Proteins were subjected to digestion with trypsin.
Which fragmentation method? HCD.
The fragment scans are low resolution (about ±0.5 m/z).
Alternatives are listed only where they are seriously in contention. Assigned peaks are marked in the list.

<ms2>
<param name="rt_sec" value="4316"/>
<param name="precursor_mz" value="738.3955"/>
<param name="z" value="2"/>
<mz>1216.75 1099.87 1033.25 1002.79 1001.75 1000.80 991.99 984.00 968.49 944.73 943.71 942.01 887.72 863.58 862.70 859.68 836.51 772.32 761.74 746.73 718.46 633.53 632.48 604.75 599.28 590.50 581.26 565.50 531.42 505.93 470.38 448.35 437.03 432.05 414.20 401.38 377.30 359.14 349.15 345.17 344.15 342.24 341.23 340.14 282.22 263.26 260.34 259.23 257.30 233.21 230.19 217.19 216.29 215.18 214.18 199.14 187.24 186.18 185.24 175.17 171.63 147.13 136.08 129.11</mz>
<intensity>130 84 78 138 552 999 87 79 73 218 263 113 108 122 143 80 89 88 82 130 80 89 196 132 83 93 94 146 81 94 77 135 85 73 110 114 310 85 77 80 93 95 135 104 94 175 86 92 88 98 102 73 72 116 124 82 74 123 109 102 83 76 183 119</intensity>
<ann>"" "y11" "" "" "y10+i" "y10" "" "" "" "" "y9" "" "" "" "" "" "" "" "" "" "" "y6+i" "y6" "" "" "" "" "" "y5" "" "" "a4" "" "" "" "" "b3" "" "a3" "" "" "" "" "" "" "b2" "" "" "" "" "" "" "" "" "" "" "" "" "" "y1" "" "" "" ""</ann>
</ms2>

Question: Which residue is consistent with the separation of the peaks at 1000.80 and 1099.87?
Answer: Taking the difference yields 99.07, in agreement with valine (V), residue mass 99.07.

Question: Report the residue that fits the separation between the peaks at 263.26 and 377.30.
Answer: Taking the difference yields 114.04, in agreement with asparagine (N), residue mass 114.04.

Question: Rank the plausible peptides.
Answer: FDNVGPTITGSVIR
Chance of being right: 99%

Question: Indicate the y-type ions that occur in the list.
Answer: y1, y5, y6, y9, y10 and y11.

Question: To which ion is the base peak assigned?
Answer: It is y10 at m/z 1000.80: the last 10 residues (GPTITGSVIR), charge 1+.

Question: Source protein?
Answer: Hexagonally packed intermediate-layer surface protein (hpi, P56867), residues 526 to 539.